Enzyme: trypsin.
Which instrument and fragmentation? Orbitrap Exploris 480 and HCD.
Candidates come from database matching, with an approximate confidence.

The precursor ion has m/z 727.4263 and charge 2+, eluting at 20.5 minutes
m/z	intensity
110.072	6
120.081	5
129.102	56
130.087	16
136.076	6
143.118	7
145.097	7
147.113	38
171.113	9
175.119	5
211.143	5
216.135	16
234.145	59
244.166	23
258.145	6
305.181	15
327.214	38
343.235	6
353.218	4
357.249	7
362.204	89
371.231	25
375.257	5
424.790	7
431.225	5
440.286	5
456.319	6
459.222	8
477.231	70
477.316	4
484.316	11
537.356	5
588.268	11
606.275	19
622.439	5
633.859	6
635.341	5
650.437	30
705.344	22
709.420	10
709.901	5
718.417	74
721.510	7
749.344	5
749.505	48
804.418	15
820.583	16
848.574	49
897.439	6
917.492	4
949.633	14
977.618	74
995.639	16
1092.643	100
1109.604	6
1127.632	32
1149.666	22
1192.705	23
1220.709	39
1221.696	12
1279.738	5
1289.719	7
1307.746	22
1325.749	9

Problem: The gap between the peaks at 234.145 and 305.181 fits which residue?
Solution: Peak-to-peak difference 71.036; matches alanine (A), residue mass 71.037.

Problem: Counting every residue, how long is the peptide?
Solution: Peptide length = 14 residues.

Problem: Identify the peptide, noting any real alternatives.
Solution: AVRPLIVVEN[Deamidated]GASK - secure, 99%

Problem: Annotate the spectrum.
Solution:
129.102 → y1-H2O
130.087 → y1-NH3
143.118 → a2
147.113 → y1
171.113 → b2
211.143 → internal PL
216.135 → y2-H2O
234.145 → y2
305.181 → y3
327.214 → b3
362.204 → y4
375.257 → b7^2+
424.790 → b8^2+
459.222 → y5-H2O
477.231 → y5
537.356 → b5
588.268 → y6-H2O
606.275 → y6
622.439 → a6
633.859 → y12-NH3^2+
650.437 → b6
705.344 → y7
718.417 → parent-H2O^2+
721.510 → a7
749.505 → b7
804.418 → y8
820.583 → a8
848.574 → b8
917.492 → y9
977.618 → b9
1092.643 → b10
1127.632 → y11
1149.666 → b11
1192.705 → a12
1220.709 → b12
1279.738 → a13
1289.719 → b13-H2O
1307.746 → b13